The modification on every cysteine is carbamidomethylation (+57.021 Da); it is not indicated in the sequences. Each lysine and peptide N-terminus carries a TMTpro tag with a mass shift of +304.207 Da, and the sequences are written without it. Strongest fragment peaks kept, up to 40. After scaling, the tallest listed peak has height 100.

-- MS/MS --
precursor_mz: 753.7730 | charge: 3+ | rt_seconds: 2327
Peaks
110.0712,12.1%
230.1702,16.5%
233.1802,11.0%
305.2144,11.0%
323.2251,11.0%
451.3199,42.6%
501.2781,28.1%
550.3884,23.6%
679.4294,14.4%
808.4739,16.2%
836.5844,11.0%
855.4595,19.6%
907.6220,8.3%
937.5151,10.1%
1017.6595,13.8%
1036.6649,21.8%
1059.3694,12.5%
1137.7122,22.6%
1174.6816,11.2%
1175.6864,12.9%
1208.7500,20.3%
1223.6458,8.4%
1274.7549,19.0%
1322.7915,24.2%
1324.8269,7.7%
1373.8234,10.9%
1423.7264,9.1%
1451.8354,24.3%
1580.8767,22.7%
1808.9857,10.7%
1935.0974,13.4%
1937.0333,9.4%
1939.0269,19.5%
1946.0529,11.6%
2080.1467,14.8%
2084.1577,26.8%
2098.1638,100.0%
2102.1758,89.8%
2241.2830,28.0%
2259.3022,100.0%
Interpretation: KVAETANEEEVK
Reliability: 99%
Modified residues: only the fixed ones
Molecular formula: C80[13C]21H170N18[15N]6O32
Theoretical neutral mass: 2258.2940 Da
Explained intensity: 47%
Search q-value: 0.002
Protein match: ATP-binding cassette sub-family E member 1 (Abce1, A6IYH8)
Measured neutral mass: 2258.297 Da
What each peak is: y1 451.32; y2 550.39; y3 679.43; y4 808.47; y5 937.52; y8 1223.65; y10 1423.73; b2 836.58; b3 907.62; b4 1036.66; b5 1137.71; b6 1208.75; b7 1322.79; b8 1451.84; b9 1580.88; b10^2+ 855.46; b11 1808.99; prec 2259.30; whole tag 305.21

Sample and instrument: The sample was sourced from Rattus norvegicus. Sample details: material: hippocampus; time: aged (70 weeks old at start); tmt mix: ethanol gavage and water gavage rats; fraction: 23. Digested with trypsin. Instrument of acquisition: Q Exactive HF.